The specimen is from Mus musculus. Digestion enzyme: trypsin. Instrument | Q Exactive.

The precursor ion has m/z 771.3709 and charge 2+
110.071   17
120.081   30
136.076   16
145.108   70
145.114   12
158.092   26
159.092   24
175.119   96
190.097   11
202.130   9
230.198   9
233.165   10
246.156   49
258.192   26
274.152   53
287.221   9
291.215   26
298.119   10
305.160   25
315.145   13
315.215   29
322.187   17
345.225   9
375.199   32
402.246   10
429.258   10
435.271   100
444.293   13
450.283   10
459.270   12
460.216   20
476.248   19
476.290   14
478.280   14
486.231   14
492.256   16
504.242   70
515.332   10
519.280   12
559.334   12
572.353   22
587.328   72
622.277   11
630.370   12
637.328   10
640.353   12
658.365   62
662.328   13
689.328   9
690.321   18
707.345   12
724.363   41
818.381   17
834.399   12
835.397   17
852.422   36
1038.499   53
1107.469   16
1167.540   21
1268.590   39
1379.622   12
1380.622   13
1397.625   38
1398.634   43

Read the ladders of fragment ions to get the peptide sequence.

The precursor m/z of 771.3709 at charge 2+ translates to a neutral mass of 1540.727 Da.

Reading the y ions from the C-terminus, with water plus a proton (19.018) as the start:
y1 175.119: +156.101 = R
y2 322.187: +147.068 = F
y3 435.271: +113.084 = L/I
y5 637.328: +202.057 = possibly D + S (order not shown)
y6 724.363: +87.035 = S
y7 852.422: +128.059 = Q
y8 1038.499: +186.077 = W
y9 1167.540: +129.041 = E
y10 1268.590: +101.050 = T
Intact peptide (MH+) less the final y ion: 273.14 = E with the terminal +144.10

Here is the b series, read from the N-terminus and starting from a proton (1.007):
b1 274.152: +273.145 = E with the terminal +144.10
b2 375.199: +101.047 = T
b3 504.242: +129.043 = E
b4 690.321: +186.079 = W
b5 818.381: +128.060 = Q
b ion 1107.469: +289.088 = possibly C(+57.02) + E (order not shown)
MH+ minus water minus the last b ion: 416.25 = a gap (residues unknown)

From these steps alone: [iTRAQ4plex]-ETEWQS[202.057]LFR. Leu and Ile weigh the same, so both are written L.

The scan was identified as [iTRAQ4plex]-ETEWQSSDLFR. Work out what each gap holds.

SD weighs 202.059, for the gap of 202.057.
Peptide mass: 1540.728 Da (calculated).

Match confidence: 0.99
Fragment annotation: {"y3": 435.271, "y1": 175.119, "intact tag": 145.108, "b3": 504.242, "b1": 274.152, "y8": 1038.499, "a1": 246.156, "y6": 724.363, "y10": 1268.590, "y7": 852.422, "b2": 375.199, "F immonium": 120.081, "y1-NH3": 158.092, "y2-NH3": 305.160, "W immonium": 159.092, "y9": 1167.540, "a3": 476.248, "b4": 690.321, "b5": 818.381, "y7-NH3": 835.397, "y2": 322.187, "b8": 1107.469, "b3-H2O": 486.231, "int. WQ": 315.145, "a4": 662.328, "y5": 637.328}